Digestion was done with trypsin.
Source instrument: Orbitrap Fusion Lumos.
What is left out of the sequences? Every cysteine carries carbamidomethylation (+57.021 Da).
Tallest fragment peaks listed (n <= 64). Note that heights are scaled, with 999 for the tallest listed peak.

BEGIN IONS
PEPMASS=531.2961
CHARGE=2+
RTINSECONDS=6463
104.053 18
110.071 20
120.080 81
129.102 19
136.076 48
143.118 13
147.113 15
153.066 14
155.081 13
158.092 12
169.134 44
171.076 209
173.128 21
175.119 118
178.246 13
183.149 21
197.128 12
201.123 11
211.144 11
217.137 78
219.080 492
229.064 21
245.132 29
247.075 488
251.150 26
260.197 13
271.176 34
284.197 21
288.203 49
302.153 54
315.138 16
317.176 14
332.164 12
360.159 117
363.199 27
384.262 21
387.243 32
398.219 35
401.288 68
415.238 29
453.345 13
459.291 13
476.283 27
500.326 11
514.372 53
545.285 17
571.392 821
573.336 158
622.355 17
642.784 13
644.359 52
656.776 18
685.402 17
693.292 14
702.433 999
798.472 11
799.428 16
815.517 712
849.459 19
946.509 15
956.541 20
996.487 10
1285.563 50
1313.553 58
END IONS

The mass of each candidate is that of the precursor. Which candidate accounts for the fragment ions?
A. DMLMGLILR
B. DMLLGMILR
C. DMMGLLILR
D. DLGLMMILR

Selected: A, DMLMGLILR.

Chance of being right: 99%
Fragment ions: y6 = 702.433; y5 = 571.392; y7 = 815.517; a2 = 219.080; b2 = 247.075; y1 = 175.119; b3 = 360.159; internal ML-CO = 217.137; y3 = 401.288; internal LMG = 302.153; y4 = 514.372; y2 = 288.203; y2-NH3 = 271.176; internal LMGL = 415.238; internal ML = 245.132; b2-H2O = 229.064; y3-NH3 = 384.262; internal GLI = 284.197; imm(M) = 104.053; y6-NH3 = 685.402; a3 = 332.164; y1-NH3 = 158.092
Apparently also in the isolation window: LHFFVPGFAPLTSR, charge 3, m/z 530.29; its peaks: b2 = 251.150; y3 = 363.199; b3 = 398.219; y4 = 476.283; b4 = 545.285; y5 = 573.336; b5 = 644.359